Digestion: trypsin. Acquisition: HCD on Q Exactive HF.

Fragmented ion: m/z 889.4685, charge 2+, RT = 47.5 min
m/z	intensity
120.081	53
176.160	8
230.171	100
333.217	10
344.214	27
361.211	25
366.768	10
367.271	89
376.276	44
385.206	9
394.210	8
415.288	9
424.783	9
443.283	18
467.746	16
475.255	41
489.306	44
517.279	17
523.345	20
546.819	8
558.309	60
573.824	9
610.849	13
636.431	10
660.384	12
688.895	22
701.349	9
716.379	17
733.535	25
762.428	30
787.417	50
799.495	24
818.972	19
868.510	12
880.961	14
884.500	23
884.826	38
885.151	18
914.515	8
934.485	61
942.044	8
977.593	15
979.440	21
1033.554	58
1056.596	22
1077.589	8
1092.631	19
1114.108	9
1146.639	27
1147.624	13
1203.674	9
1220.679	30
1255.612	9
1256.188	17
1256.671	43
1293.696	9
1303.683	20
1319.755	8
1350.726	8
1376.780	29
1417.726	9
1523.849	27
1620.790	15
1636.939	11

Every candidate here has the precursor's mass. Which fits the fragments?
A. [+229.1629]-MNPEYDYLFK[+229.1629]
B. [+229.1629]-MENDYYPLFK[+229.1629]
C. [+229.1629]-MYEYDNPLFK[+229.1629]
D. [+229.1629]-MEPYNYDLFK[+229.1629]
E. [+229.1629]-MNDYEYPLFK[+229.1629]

Option A: [+229.1629]-MNPEYDYLFK[+229.1629]. Matched b and y ions stand at 12 for A, 6 for B, 6 for C, 7 for D and 8 for E.

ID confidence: 99%
What each peak is: imm. F 120.081, intact tag 230.171, a1+ 333.217, b1+ 361.211, y1+ 376.276, b2+ 475.255, y2+ 523.345, y3+ 636.431, b4+ 701.349, y4+ 799.495, precursor-NH3++ 880.961, y5+ 914.515, b6+ 979.440, y6+ 1077.589, y8+ 1303.683, y9+ 1417.726